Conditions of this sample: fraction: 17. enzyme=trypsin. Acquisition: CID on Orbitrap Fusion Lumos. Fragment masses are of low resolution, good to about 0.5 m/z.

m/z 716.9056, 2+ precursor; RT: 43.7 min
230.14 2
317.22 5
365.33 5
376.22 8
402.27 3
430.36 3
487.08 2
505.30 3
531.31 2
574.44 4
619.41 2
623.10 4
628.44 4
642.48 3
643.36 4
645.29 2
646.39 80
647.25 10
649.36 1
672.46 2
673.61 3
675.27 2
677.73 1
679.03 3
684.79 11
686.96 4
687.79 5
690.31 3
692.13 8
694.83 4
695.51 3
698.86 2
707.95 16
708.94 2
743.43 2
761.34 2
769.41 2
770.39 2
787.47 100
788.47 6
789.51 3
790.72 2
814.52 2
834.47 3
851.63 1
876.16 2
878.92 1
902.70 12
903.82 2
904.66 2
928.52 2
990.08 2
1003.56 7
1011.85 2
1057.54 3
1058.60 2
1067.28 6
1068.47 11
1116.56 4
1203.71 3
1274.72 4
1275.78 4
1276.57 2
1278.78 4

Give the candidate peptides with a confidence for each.
(tmt)-SITDPANEK(tmt)
Confidence: confident, 99%
Next best: none

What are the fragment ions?
b(1)+ at 317.22, y(1)+ at 376.22, a(2)+ at 402.27, b(2)+ at 430.36, y(2)+ at 505.30, b(3)+ at 531.31, y(3)+ at 619.41, b(4)-H2O+ at 628.44, b(4)+ at 646.39, b(4)+ 13C at 647.25, y(4)+ at 690.31, precursor-H2O++ at 707.95, b(5)+ at 743.43, y(5)-H2O+ at 769.41, y(5)-NH3+ at 770.39, y(5)+ at 787.47, y(5)+ 13C at 788.47, b(6)+ at 814.52, y(6)+ at 902.70, y(6)+ 13C at 903.82, b(7)+ at 928.52, y(7)+ at 1003.56, b(8)+ at 1057.54, b(8)+ 13C at 1058.60, y(8)+ at 1116.56

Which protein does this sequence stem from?
Rap1 GTPase-GDP dissociation stimulator 1 (RAP1GDS1, P52306), residues 145 to 153.

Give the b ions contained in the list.
b1, b2, b3, b4, b5, b6, b7 and b8.

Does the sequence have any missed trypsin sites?
No.

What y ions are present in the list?
y1, y2, y3, y4, y5, y6, y7 and y8.